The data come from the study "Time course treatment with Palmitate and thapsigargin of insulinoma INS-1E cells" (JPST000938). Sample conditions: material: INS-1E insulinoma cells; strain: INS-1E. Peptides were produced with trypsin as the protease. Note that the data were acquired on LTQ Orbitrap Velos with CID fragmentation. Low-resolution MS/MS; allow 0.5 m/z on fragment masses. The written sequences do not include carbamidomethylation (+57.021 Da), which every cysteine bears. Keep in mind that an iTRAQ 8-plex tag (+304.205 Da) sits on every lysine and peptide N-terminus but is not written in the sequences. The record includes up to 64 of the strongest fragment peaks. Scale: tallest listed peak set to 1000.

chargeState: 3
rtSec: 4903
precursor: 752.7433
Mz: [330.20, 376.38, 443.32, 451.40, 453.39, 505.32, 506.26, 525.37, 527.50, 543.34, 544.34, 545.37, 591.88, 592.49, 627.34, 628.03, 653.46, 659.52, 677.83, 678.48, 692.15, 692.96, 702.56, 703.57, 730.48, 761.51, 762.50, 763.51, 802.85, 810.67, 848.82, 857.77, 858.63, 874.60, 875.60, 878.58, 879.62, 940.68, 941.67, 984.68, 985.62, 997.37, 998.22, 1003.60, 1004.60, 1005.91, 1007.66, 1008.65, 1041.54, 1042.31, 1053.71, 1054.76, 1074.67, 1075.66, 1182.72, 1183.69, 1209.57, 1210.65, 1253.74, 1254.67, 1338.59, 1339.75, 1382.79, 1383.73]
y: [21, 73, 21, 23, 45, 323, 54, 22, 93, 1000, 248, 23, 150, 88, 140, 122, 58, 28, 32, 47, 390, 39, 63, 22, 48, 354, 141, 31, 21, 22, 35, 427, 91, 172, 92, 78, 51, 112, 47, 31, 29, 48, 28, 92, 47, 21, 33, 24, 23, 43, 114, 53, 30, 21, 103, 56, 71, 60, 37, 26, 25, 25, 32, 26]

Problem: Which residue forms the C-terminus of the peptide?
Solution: R, that is, arginine.

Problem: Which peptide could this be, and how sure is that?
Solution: AEPGAPLLEAELW(diox)PSLAR, 0.90

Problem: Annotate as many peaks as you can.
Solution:
y5: 543.34
b13++: 857.77
b11++: 692.15
y6: 761.51
b2: 505.32
y5 isotope: 544.34
y7: 874.60
b9++: 591.88
y6 isotope: 762.50
b10++: 627.34
b8: 1053.71
b7 or b15-H2O++: 940.68
b9: 1182.72
b8++: 527.50
y7 isotope: 875.60
y8: 1003.60
b1: 376.38
b9 isotope: 1183.69
b2 isotope: 506.26
b8 isotope: 1054.76
b5: 730.48
y8 isotope: 1004.60
b10: 1253.74
b11: 1382.79
y9: 1074.67
b4: 659.52
b10 isotope: 1254.67
b11 isotope: 1383.73
y5-H2O: 525.37
y9 isotope: 1075.66

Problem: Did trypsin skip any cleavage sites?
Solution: None.

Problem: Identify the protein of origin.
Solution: Protein-glucosylgalactosylhydroxylysine glucosidase (Pgghg, A6HXL9, Rattus norvegicus), residues 650 to 667.

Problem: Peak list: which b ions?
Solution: b1, b2, b4, b5, b8, b9, b10, b11 and b13.

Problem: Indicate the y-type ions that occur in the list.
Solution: y5, y6, y7, y8 and y9.